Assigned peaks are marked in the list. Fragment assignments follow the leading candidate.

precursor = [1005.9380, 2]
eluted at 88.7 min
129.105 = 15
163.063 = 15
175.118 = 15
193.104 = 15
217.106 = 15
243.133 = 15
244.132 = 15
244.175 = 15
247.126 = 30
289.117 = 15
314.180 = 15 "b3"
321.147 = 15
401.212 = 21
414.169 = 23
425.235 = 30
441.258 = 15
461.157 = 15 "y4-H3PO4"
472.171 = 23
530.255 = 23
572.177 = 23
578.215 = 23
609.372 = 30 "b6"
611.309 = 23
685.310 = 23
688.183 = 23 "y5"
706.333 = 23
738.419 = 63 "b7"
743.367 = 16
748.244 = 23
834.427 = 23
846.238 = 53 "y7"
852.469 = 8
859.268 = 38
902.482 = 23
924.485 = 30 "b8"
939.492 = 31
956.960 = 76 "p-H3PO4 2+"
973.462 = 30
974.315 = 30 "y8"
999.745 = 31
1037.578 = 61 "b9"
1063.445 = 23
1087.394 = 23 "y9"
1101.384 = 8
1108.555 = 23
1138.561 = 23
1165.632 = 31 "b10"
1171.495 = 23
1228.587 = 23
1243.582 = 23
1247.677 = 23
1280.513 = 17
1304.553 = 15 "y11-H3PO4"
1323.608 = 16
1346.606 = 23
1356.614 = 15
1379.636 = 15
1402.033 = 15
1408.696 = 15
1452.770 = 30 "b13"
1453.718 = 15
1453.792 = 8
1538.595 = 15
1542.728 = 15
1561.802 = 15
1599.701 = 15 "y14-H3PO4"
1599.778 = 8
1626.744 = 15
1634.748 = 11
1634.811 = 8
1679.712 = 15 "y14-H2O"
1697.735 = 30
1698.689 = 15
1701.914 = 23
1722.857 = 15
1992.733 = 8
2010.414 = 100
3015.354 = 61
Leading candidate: NAKPVVEWLQSAES(ph)DEE (confidence 70%); else NAKPVVEWLQS(ph)AESDEE (confidence 25%)
Localization is not certain.

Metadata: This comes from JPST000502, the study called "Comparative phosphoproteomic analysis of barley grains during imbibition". Sample details: organism: Hordeum vulgare; strain: Golden Promise; material: embryo; extract: phosphopeptide enrichment (HAMMOC, titania). Proteolysis was carried out with trypsin. Recorded on TripleTOF 5600.